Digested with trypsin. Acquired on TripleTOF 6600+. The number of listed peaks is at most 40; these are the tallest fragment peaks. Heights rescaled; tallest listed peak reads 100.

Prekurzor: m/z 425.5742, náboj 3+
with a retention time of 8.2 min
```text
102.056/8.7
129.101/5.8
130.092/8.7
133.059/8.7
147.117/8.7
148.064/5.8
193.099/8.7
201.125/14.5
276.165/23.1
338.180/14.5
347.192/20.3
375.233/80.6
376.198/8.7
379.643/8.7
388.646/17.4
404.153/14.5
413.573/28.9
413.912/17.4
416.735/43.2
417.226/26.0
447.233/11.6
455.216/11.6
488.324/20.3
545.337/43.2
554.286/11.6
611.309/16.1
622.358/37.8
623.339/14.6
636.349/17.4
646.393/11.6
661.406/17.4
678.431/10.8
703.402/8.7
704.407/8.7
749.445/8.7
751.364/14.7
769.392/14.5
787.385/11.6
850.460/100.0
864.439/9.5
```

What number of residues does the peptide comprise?
13 amino acid residues.

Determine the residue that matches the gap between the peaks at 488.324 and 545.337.
Observed difference: 57.013. Matching residue: glycine (G). Residue mass: 57.021.

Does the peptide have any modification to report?
Modifications to report: none.

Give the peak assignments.
276.165 -> y2; 375.233 -> y3; 488.324 -> y4; 545.337 -> y5; 646.393 -> y6; 703.402 -> y7; 787.385 -> b9; 455.216 -> b5-18; 554.286 -> b6-18; 611.309 -> b7-18; 769.392 -> b9-18; 102.056 -> a1

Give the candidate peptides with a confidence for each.
#1 EGGKTVGTGLVTR, probability 99%